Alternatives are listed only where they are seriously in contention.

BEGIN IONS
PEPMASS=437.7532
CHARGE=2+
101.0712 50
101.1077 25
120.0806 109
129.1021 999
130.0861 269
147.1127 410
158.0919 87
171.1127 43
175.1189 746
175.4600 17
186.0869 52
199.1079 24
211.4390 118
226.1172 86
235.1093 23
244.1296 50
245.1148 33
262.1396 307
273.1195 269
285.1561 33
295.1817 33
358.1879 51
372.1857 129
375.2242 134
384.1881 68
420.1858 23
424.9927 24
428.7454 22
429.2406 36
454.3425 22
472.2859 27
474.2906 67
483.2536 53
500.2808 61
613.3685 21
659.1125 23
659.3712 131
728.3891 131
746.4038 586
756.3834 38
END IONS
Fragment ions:
  147.1127 y1
  262.1396 y2
  375.2242 y3
  474.2906 y4
  659.3712 y6
  746.4038 y7
  500.2808 b5
  613.3685 b6
  728.3891 b7
  129.1021 y1-H2O
  130.0861 y1-NH3
  244.1296 y2-H2O
  245.1148 y2-NH3
  199.1079 b2-NH3
  384.1881 b4-NH3
  483.2536 b5-NH3
  101.1077 a1
  472.2859 a5
  428.7454 prec-H2O++
  429.2406 prec-NH3++
  158.0919 internal-GQ-CO
  186.0869 internal-GQ
  273.1195 internal-SGQ
  285.1561 internal-GQV
  372.1857 internal-SGQV
  101.0712 Imm-Q
Proposed peptide: KSGQVLDK
Chance of being right: 99%
Other candidates: -
PTMs: none; Chemical formula: C37H67N11O13; Monoisotopic mass: 873.4920 Da; Bond coverage: 6 of 7; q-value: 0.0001; Order taken from the database: G3-Q4

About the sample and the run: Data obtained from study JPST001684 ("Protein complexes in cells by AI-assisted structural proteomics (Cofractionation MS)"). Sample organism: Bacillus subtilis subsp. subtilis str. 168. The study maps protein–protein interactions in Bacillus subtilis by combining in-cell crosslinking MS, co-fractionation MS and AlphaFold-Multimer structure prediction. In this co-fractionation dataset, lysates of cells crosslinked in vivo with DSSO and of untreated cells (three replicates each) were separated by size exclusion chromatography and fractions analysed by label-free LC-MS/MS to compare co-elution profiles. Sample conditions: strain: 168. Digestion was done with trypsin. These spectra were measured on Q Exactive.